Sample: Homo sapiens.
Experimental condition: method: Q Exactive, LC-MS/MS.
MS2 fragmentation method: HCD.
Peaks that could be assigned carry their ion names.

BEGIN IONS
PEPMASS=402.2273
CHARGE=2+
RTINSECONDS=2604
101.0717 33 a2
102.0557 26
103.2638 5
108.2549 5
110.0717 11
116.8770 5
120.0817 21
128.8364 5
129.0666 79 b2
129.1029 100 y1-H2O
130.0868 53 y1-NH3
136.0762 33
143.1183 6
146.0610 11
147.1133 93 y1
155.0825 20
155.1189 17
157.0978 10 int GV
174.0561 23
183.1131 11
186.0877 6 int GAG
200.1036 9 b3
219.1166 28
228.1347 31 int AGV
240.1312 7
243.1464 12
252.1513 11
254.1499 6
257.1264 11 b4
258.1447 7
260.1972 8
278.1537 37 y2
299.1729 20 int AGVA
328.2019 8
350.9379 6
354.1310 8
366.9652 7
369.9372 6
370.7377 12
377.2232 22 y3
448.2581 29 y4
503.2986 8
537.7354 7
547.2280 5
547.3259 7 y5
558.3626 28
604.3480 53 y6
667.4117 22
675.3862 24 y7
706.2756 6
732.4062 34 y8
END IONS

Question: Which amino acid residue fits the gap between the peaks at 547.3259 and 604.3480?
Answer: A difference of 57.0221 is observed; it matches glycine (G), residue mass 57.0215.

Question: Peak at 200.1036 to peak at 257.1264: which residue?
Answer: The gap equals 57.0228 and corresponds to glycine (G), which has a residue mass of 57.0215.

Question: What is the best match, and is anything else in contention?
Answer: AGAGVAVMK [very high]

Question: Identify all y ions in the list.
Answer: y1, y2, y3, y4, y5, y6, y7 and y8.

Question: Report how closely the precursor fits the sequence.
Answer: Calculation gives m/z 402.2258, hence an error of +3.7 ppm.

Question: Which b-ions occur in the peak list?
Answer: b2, b3 and b4.

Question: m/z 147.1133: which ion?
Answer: m/z: 147.1133 | Ion: y1 | Description: the last residue (K), charge 1+